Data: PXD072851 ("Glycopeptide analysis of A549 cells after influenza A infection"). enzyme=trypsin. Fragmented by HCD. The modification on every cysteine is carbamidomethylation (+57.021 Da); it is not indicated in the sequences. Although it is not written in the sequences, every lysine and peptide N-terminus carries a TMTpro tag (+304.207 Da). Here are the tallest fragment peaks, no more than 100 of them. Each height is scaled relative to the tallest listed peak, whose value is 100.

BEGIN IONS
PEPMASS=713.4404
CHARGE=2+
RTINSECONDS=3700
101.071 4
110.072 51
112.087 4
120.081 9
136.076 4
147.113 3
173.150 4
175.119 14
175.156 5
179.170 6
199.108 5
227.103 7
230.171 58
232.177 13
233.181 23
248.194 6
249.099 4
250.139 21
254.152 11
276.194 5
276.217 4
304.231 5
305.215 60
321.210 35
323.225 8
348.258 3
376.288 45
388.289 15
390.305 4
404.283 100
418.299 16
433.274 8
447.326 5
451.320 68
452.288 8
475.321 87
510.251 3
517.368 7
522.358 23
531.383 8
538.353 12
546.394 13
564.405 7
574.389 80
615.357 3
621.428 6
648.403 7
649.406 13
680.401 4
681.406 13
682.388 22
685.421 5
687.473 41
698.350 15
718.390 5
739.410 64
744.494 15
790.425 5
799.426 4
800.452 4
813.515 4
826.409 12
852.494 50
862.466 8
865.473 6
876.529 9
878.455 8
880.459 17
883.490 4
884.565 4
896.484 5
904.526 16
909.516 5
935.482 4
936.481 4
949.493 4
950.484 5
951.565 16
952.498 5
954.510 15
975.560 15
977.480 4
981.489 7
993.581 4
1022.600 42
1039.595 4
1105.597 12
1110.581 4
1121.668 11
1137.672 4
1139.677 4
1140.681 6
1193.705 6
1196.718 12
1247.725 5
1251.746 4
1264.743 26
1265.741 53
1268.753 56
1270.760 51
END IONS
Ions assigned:
b(1)	404.283
b(2)	475.321
b(3)	574.389
y(1)	451.320
y(4)	739.410
intact tag	305.215
y(5)	852.494
a(1)	376.288
y(7)	1022.600
b(4)	687.473
y(2)	522.358
y(3)	682.388
y(6)	951.565
b(6)	904.526
b(7)	975.560
b(5)	744.494
a(3)	546.394
a(6)	876.529
a(2)	447.326
Potential peptides:
* VAVLGCAK | confident
Elemental formula: C51[13C]14H114N12[15N]4O16S | Calculated mass: 1424.8671 Da | Mass error: -0.6 ppm | Cleavages seen: 7 of 7 | Protein match: AP-4 complex subunit beta-1 (AP4B1, Q9Y6B7) | Location: 139-146 | Taxon: Homo sapiens | Observed mass: 1424.866 Da